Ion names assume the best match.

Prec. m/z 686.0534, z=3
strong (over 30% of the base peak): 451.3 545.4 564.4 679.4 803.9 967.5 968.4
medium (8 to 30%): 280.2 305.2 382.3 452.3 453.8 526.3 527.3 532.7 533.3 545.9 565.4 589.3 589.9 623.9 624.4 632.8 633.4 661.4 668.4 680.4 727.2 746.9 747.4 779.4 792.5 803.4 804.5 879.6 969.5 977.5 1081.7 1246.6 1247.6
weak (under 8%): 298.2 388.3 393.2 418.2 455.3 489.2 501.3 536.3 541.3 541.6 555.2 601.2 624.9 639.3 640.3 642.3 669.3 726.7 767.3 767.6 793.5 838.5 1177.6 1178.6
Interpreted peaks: {"y1": 451.3, "y2": 564.4, "y3": 679.4, "y4": 792.5, "y5": 879.6, "y7(2+)": 545.4, "b4": 767.3, "b5": 838.5, "b6": 967.5, "b7(2+)": 532.7, "b8": 1177.6, "b8(2+)": 589.3, "b9(2+)": 632.8, "b11(2+)": 746.9, "y3-H2O": 661.4, "b9-H2O": 1246.6, "b9-H2O(2+)": 623.9, "b12(2+) or y12(2+)": 803.4, "y2 13C": 565.4, "y3 13C": 680.4, "y4 13C": 793.5, "b6 13C": 968.4, "b8 13C": 1178.6, "b9-H2O 13C": 1247.6}
What it could be:
  (+304.21)-FEGEAEPLSIDLK(+304.21): 99%
Formula: C81[13C]14H152N16[15N]4O29 | Calculated mass: 2055.1385 Da | Error: -0.1 ppm | Explained intensity: 57% | Backbone bonds with an ion: 9 of 12 | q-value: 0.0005 | Protein's organism: Streptomyces formicae | Precursor neutral mass: 2055.138 Da

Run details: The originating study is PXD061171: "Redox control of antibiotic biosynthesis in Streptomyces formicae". This one is from Streptomyces formicae. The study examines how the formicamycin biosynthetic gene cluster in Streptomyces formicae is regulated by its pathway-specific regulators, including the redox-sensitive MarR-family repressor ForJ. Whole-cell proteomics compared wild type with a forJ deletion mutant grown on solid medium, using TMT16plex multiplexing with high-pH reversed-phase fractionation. Sample conditions: material: whole-cell biomass; medium: SFM agar; time: 5 days growth. Digestion was done with trypsin. The fragmentation method was CID, and the measurements were made on Orbitrap Eclipse. Fragments were measured at unit resolution, so match them within 0.5 m/z.